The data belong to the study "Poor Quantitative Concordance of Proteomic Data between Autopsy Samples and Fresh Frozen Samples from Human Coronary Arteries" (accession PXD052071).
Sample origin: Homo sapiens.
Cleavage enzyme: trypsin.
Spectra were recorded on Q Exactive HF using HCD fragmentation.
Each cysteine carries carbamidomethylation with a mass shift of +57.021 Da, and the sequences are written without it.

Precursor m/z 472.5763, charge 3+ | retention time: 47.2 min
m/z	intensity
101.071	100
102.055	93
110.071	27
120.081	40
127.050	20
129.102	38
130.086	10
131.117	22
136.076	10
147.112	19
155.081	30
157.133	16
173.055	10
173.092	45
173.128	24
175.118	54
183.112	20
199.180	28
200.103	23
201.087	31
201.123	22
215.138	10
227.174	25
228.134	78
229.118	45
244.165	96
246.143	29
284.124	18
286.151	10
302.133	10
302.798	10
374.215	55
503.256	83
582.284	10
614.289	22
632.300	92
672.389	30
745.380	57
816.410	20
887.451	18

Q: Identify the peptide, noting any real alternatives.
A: AETVQAALEEAQR, almost certain, 99%

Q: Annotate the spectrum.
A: immonium Q 101.071, immonium E 102.055, a2 173.092, y1 175.118, b2 201.087, b3-H2O 284.124, y2-NH3 286.151, b3 302.133, y3 374.215, y4 503.256, b6-H2O 582.284, y5-H2O 614.289, y5 632.300, y6 745.380, y7 816.410, y8 887.451

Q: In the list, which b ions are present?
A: b2 and b3.

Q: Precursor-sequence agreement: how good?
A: Calculated m/z 472.5757 implies an error of +1.3 ppm.